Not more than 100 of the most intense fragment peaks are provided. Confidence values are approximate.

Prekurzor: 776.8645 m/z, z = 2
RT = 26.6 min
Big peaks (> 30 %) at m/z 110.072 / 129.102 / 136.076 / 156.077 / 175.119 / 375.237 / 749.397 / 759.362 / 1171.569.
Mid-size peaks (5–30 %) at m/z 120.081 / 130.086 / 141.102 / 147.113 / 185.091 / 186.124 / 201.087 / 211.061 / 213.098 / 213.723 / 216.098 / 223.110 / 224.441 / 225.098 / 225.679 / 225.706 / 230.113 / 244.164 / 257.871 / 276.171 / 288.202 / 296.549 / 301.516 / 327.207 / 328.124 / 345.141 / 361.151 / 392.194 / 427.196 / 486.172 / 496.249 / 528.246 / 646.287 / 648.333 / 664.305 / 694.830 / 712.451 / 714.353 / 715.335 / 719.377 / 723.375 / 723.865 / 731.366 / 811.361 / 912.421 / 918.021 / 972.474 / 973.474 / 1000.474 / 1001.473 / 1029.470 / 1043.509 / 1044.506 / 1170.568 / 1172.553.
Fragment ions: {"Imm-H": 110.072, "y1+": 156.077, "b2+": 201.087, "y2+": 213.098, "y3+": 328.124, "y4+": 427.196, "y5+": 528.246, "b8+": 811.361, "b9+": 912.421, "y10+": 1029.470}
Possible identities:
1) AEVSHTADTITVDGH, probability 0.99
Theoretical neutral mass: 1551.7165 Da | Precursor error: -1.3 ppm | Explained intensity: 17% | Bonds covered: 9 of 14 | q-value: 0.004 | Protein match: Type I glyceraldehyde-3-phosphate dehydrogenase (gap, A0ABY6I3E6) | Taxon: Streptomyces peucetius | Neutral mass: 1551.714 Da | Order not shown by the fragments: A1-E2, V3-H5, T6-D8

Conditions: Organism(s): Streptomyces peucetius subsp. caesius. enzyme=trypsin. These are HCD spectra acquired on Q Exactive HF.